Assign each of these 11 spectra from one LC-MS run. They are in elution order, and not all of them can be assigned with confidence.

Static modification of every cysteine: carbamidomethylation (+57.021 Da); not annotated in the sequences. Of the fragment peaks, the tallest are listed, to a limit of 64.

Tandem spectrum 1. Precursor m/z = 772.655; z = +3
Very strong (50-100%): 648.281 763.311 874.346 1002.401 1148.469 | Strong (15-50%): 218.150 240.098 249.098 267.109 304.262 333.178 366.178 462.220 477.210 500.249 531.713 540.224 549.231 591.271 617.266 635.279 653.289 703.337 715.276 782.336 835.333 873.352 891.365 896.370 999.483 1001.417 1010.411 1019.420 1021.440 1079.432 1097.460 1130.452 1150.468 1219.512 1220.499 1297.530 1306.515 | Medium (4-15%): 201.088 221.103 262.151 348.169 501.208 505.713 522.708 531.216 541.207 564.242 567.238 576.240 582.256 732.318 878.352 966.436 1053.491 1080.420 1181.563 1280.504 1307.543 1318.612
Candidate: unassigned

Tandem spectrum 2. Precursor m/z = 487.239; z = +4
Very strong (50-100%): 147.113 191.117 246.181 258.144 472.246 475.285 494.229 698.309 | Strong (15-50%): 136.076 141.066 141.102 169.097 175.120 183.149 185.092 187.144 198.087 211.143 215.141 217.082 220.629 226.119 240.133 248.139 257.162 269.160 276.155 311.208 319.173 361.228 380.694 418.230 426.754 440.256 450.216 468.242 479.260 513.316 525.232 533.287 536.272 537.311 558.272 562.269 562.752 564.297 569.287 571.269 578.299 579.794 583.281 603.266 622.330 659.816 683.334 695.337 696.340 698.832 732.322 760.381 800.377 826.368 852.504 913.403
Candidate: no reliable match

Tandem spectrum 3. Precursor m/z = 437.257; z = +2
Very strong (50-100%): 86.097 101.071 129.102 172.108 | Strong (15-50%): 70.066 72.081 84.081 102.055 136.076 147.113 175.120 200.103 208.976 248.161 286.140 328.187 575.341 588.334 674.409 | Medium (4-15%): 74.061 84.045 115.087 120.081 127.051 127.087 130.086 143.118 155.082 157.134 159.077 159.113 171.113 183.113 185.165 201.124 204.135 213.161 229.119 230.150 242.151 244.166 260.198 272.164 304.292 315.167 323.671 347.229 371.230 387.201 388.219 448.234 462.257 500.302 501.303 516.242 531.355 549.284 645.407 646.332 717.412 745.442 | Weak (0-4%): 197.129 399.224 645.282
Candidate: QAVLRMR (fair, 65%)
Annotation: 175.120 is y1 | 462.257 is y3 | 575.341 is y4 | 674.409 is y5 | 745.442 is y6 | 200.103 is b2 | 101.071 is a1 | 172.108 is a2 | 143.118 is AV-CO internal | 171.113 is AV internal | 500.302 is VLRM internal | 72.081 is imm(V) | 84.045 is imm(Q-NH3) | 86.097 is imm(L/I)

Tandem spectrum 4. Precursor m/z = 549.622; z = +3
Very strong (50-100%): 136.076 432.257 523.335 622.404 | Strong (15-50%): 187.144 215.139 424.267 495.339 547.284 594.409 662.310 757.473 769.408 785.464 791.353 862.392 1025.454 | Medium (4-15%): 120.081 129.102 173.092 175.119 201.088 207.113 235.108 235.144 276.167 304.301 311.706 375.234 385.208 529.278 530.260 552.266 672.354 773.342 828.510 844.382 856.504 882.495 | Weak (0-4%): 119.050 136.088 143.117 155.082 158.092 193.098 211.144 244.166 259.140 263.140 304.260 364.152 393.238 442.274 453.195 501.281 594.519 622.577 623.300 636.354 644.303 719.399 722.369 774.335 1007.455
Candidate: unknown

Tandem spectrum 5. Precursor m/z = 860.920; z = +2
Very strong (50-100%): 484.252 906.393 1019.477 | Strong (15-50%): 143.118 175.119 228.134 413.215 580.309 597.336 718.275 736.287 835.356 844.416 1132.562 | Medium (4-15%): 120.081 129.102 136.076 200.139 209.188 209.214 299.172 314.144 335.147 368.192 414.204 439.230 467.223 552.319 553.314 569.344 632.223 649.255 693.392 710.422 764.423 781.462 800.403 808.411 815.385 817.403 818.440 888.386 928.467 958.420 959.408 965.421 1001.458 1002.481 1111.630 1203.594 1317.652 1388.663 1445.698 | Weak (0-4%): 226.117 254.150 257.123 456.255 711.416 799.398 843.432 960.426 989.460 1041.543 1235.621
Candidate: no reliable match

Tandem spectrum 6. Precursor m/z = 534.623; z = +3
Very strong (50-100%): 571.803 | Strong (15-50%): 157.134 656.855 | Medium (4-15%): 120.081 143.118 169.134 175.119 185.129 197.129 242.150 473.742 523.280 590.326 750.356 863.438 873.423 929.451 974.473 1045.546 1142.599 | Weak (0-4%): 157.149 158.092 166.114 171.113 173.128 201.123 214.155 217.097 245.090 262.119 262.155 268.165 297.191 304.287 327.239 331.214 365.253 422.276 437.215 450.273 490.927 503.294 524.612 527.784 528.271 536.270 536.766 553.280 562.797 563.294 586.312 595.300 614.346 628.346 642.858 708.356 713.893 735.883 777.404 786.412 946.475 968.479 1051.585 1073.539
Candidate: unknown

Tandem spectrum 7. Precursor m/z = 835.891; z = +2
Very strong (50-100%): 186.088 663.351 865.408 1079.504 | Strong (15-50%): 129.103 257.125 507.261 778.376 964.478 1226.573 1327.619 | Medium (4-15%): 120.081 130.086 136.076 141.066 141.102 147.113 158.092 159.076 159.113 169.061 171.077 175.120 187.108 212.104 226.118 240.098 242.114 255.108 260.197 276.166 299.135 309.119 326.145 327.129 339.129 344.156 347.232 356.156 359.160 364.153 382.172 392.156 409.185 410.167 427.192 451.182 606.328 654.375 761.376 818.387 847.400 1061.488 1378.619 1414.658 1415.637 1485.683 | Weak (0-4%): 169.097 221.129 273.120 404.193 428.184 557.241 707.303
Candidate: unknown

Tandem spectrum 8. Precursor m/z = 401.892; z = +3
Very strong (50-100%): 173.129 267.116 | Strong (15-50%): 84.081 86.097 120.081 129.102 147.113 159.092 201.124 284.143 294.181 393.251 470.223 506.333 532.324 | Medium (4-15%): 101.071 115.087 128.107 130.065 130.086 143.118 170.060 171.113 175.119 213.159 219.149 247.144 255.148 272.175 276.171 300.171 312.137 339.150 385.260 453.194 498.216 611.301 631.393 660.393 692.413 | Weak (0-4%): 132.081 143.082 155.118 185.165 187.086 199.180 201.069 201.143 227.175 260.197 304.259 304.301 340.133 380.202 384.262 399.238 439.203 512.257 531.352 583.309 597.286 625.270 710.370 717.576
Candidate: none found

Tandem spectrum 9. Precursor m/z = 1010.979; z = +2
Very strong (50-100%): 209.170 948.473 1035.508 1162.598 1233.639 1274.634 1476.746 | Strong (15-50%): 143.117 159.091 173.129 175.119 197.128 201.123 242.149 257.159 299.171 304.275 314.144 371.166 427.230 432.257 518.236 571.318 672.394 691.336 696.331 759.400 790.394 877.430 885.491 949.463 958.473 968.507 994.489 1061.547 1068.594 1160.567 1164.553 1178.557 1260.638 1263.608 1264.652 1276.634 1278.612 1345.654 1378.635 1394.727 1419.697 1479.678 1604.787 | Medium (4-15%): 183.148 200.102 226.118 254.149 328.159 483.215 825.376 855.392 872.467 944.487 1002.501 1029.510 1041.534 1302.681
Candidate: LQNWTDVEPLEASESFR (firm, 98%)
Modified residues: none
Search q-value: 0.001
Protein: GNL3L/Grn1 GTPase (TGGT1_203490, S7UUZ9)
Annotation: 175.119 is y1 | 696.331 is y6 | 825.376 is y7 | 1035.508 is y9 | 1164.553 is y10 | 1263.608 is y11 | 1378.635 is y12 | 1479.678 is y13 | 242.149 is b2 | 159.091 is imm(W)

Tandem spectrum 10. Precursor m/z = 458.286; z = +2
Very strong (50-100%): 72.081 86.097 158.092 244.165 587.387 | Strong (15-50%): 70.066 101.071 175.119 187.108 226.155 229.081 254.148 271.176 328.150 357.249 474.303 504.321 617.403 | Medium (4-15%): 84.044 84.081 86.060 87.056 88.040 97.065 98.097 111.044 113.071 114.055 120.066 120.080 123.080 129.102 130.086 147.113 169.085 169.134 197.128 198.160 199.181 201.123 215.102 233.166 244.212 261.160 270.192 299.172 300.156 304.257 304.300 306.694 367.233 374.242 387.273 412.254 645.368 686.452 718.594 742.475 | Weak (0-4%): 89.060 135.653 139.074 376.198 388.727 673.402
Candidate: unknown

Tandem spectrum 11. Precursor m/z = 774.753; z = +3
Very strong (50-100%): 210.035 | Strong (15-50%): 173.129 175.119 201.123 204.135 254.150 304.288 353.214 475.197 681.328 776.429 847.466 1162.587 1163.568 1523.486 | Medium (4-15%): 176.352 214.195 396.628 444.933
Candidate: SIPGVVETGFFLDLASVCLIGK (tentative, 60%)
Annotation: 204.135 is y2 | 776.429 is y7 | 847.466 is y8 | 201.123 is b2 | 173.129 is a2 | 254.150 is PGV internal

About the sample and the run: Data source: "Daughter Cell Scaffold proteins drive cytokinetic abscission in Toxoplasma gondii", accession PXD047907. The origin of the sample is Toxoplasma gondii GT1. Tachyzoite lysates immunoprecipitated with anti-HA (Protein A beads); inputs urea/trypsin digested, IPs digested with iST kit (Trypsin/LysC); nanoLC C18 90 min gradient on Q Exactive HF, DDA top20 HCD. Conditions of this sample: material: tachyzoites. The protease here was trypsin.